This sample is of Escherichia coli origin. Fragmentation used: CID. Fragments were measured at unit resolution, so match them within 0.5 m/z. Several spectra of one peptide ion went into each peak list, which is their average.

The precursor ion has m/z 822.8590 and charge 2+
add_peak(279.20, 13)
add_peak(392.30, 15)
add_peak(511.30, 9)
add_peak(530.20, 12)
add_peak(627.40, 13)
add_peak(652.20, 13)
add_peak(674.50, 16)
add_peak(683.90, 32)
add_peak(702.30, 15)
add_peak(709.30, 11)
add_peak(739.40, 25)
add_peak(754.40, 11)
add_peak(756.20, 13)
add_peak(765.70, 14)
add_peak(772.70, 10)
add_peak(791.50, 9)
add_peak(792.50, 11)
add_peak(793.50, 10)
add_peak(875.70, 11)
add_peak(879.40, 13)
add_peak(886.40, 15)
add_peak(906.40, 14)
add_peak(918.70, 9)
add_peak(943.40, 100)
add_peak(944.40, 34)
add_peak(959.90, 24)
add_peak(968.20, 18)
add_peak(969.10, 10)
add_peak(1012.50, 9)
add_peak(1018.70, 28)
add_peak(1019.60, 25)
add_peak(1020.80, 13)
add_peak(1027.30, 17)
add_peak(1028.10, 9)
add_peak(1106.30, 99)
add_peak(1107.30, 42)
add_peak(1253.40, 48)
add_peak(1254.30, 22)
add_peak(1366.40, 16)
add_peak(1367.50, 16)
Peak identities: y6 at 652.20, y7 at 739.40, y8 at 886.40, y9 at 943.40, y10 at 1106.30, y11 at 1253.40, y11 2+ at 627.40, y12 at 1366.40, y12 2+ at 683.90, b2 at 279.20, b3 at 392.30, b5 at 702.30, b7 at 906.40, b12 at 1367.50, a4 at 511.30, y9 M+1 at 944.40, y10 M+1 at 1107.30, y11 M+1 at 1254.30
Proposed peptides:
1) FMLFYGM(ox)SSESAMK [99%]
Modifications: oxidation on M7
Chemical formula: C73H109N15O22S3
Cleavages seen: 8 of 13
Source protein: GMP reductase (guaC, P60560)
Location: 263-276
Taxon: Escherichia coli
Order not shown by the fragments: F1-M2, S9-A12, M13-K14